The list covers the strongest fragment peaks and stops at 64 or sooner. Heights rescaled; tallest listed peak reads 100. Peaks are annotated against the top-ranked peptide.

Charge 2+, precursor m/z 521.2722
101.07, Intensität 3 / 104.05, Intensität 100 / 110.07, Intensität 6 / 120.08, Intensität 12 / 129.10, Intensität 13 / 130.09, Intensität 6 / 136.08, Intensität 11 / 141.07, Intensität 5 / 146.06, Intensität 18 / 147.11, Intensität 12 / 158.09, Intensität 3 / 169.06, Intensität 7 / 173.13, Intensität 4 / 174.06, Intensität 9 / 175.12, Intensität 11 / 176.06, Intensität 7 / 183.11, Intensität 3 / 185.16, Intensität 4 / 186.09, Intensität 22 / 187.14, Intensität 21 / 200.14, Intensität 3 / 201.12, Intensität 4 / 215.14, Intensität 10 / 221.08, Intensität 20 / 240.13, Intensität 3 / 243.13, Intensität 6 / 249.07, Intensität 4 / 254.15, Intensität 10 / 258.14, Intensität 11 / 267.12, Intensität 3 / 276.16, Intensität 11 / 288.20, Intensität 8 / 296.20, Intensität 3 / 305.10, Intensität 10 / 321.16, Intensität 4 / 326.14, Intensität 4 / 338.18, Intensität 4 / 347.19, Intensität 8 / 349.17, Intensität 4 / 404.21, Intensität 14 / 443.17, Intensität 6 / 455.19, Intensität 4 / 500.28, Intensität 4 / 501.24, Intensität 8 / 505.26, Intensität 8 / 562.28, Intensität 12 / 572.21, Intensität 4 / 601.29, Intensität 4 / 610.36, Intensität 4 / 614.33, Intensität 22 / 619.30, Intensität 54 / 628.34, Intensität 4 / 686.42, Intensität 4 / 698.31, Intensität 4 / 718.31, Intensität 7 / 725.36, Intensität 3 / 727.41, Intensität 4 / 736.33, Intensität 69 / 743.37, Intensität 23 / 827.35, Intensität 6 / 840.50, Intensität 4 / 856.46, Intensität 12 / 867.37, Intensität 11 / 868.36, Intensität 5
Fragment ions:
175.12,y1
338.18,y2
501.24,y3
614.33,y4
743.37,y5
856.46,y6
186.09,b2
321.16,y2-NH3
725.36,y5-H2O
169.06,b2-NH3
158.09,a2
136.08,imm Y
Proposed peptide: ANIELYYR
Confidence: 99%
PTMs: none | Monoisotopic mass: 1040.5291 Da | Precursor mass error: +0.7 ppm | Matched intensity: 18% | Bonds covered: 6 of 7 | Protein match: Clathrin heavy chain (DPMN_010657, A0A9D4N2J7) | Protein positions: 701-708 | Observed mass: 1040.530 Da

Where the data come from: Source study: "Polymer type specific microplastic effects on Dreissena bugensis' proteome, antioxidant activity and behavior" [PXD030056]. Taxon: Dreissena rostriformis bugensis. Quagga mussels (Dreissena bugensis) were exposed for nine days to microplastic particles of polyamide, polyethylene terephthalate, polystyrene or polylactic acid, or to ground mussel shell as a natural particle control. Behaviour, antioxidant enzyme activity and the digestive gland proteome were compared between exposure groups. Experimental condition: material: digestive gland. Cleavage enzyme: trypsin. Acquired on Q Exactive HF-X.